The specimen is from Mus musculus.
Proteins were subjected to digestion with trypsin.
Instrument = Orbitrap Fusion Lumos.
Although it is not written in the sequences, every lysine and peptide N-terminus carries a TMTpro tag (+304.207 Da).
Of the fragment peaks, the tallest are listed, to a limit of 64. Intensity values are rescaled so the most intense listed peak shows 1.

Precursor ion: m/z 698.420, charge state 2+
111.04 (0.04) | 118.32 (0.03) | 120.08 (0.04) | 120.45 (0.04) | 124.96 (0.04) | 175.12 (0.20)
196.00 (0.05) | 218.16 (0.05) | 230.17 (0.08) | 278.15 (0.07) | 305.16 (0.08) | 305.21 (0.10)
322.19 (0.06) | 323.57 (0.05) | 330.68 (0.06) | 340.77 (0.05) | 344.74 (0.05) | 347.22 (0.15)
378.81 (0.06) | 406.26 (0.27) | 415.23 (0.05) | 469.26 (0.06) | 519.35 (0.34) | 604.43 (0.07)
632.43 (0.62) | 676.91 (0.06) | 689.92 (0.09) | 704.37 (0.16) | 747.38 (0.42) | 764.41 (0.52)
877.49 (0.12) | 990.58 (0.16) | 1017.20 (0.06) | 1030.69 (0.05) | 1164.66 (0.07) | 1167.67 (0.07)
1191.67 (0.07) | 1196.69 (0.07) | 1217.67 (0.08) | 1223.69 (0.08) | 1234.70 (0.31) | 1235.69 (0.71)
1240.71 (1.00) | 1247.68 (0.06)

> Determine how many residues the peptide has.
It contains 9 residues.

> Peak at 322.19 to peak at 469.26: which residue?
Observed 147.07, residue mass 147.07, matched to phenylalanine (F).

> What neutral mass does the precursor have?
Applying (m/z − 1.00728) × 2 yields 1394.825 Da.

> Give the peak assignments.
175.12 [y1 +R]; 322.19 [y2 +F]; 469.26 [y3 +F]; 764.41 [y6 +PPT]; 877.49 [y7 +I]; 990.58 [y8 +L]; 406.26 [b1 +T]; 519.35 [b2 +L]; 632.43 [b3 +I]; 305.16 [y2-NH3]; 747.38 [y6-NH3]; 604.43 [a3]; 120.08 [imm F]; 305.21 [intact tag]

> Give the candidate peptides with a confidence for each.
  TLIPPTFFR [99%]